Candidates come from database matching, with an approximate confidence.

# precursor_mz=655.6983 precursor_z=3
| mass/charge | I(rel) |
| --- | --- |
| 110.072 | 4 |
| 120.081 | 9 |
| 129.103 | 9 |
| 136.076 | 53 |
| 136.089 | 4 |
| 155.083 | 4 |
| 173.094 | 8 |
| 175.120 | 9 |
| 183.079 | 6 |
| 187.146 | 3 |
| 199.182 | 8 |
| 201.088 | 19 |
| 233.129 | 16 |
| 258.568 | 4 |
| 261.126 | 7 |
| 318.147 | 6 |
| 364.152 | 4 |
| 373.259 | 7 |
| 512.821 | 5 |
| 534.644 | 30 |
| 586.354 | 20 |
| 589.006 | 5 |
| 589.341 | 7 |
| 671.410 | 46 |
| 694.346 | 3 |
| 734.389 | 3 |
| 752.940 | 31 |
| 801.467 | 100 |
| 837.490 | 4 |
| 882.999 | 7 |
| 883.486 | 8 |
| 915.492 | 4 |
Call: EAYPYGLFAVPLRDVVR, 99%
PTMs: none
Chemical formula: C93H141N23O24
Matched intensity: 87%
Bonds covered: 8 of 16
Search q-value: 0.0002
Source protein: Phenylacetate-coenzyme A ligase (C3Y92_04285, A0A4P6HKR9)
Protein positions: 72-88
Neutral mass: 1964.073 Da
Order not fixed by the main ion series: E1-A2, G6-L7, A9-D14
Labelled peaks:
- imm F, 120.081
- imm Y, 136.076
- a2, 173.094
- y1, 175.120
- b2-H2O, 183.079
- b2, 201.088
- int YP-CO, 233.129
- int YP, 261.126
- int PYG, 318.147
- b3, 364.152
- y3, 373.259
- y9(2+), 512.821
- y14(3+), 534.644
- y10(2+), 586.354
- y15(3+), 589.006
- y15(3+)+i, 589.341
- y12(2+), 671.410
- y13(2+), 752.940
- y14(2+), 801.467
- y15(2+), 882.999

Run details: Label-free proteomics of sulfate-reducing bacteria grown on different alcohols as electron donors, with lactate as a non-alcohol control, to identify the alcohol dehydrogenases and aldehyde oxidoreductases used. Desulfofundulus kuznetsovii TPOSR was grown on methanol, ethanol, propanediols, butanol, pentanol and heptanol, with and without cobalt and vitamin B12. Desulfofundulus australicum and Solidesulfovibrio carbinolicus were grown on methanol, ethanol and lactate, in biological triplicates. Sample conditions: material: cells; genotype: wild type; treatment: electron donor: methanol; dose: 20 mM; medium: sulfate basal medium with cobalt and vitamin B12; time: mid-exponential phase. enzyme=trypsin. Acquisition: HCD on Orbitrap Exploris 480.